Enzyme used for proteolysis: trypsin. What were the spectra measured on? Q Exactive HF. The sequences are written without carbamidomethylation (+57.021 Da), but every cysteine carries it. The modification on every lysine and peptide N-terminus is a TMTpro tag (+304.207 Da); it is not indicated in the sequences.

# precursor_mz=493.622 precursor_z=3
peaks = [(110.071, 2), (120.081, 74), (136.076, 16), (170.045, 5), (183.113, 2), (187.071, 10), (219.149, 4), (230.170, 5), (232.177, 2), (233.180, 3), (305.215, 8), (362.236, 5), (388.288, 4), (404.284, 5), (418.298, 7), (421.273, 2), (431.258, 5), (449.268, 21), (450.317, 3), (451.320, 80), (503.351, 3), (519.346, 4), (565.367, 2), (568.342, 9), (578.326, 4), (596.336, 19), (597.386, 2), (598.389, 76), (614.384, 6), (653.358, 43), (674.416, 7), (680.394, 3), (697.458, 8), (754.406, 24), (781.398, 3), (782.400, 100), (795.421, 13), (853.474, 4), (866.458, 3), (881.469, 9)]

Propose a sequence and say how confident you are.
GSFGEVFK
Est. probability: 0.99

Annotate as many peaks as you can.
immonium F = 120.081, internal GE = 187.071, whole tag = 305.215, b1 = 362.236, a2 = 421.273, b2-H2O = 431.258, b2 = 449.268, y1 = 451.320, a3 = 568.342, b3-H2O = 578.326, b3 = 596.336, y2 = 598.389, b4 = 653.358, y3 = 697.458, a5 = 754.406, b5 = 782.400, a6 = 853.474, b6 = 881.469

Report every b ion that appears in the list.
b1, b2, b3, b4, b5 and b6.

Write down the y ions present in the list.
y1, y2 and y3.

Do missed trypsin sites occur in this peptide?
The peptide contains none.

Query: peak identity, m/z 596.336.
The annotation at m/z 596.336 is b3, which stands for the first 3 residues (GSF), charge 1+.